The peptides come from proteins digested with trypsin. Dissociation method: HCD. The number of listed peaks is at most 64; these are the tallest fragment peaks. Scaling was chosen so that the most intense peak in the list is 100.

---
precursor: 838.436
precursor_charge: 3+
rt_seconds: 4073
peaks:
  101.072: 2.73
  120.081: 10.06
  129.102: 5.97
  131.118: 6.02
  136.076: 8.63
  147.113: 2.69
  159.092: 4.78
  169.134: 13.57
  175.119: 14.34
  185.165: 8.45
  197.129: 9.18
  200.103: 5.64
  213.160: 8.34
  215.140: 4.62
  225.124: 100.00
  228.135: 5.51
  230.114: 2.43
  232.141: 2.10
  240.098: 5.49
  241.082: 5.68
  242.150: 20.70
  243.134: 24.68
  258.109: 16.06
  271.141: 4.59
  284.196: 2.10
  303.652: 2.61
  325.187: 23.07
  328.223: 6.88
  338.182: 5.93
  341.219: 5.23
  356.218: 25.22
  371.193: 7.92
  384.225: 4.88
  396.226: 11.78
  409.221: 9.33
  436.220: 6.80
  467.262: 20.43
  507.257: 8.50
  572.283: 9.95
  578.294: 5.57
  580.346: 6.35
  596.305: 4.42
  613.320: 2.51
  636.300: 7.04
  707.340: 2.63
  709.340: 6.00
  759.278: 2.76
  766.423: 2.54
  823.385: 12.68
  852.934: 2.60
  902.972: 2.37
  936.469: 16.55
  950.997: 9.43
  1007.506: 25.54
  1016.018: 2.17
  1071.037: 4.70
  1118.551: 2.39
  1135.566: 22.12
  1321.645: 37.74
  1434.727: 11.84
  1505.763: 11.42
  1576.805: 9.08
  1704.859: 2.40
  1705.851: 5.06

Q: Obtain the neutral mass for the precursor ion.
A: Neutral mass: 2512.286 Da; formula: (m/z − 1.00728) × 3.

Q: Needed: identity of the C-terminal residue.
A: Arginine [R].

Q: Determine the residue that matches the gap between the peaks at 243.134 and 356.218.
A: Peak-to-peak difference 113.084; matches leucine or isoleucine (L/I), residue mass 113.084.

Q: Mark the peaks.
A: 175.119 -> y1 +R; 338.182 -> y2 +Y; 409.221 -> y3 +A; 572.283 -> y4 +Y; 709.340 -> y5 +H; 823.385 -> y6 +N; 936.469 -> y7 +L; 1007.506 -> y8 +A; 1135.566 -> y9 +Q; 1321.645 -> y10 +W; 1434.727 -> y11 +I; 1505.763 -> y12 +A; 1576.805 -> y13 +A; 1704.859 -> y14 +Q; 852.934 -> y14²⁺; 950.997 -> y16²⁺ +PV; 243.134 -> b2 +(+42.01)-TV; 356.218 -> b3 +L; 613.320 -> b5 +QE; 1071.037 -> y18-NH3²⁺; 225.124 -> b2-H2O; 215.140 -> a2; 328.223 -> a3; 169.134 -> internal PV-CO; 185.165 -> internal VL-CO; 197.129 -> internal PV; 200.103 -> internal QA; 213.160 -> internal VL; 228.135 -> internal VQ; 230.114 -> internal QE-CO; 240.098 -> internal QE-H2O; 242.150 -> internal LQ; 258.109 -> internal QE; 271.141 -> internal QAA; 325.187 -> internal PVQ; 341.219 -> internal VLQ; 371.193 -> internal LQE; 384.225 -> internal QAAI; 396.226 -> internal PVQA; 467.262 -> internal PVQAA; 580.346 -> internal PVQAAI; 101.072 -> imm. Q; 136.076 -> imm. Y; 159.092 -> imm. W

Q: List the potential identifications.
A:
- (+42.01)-TVLQEPVQAAIWQALNHYAYR (confidence 0.99)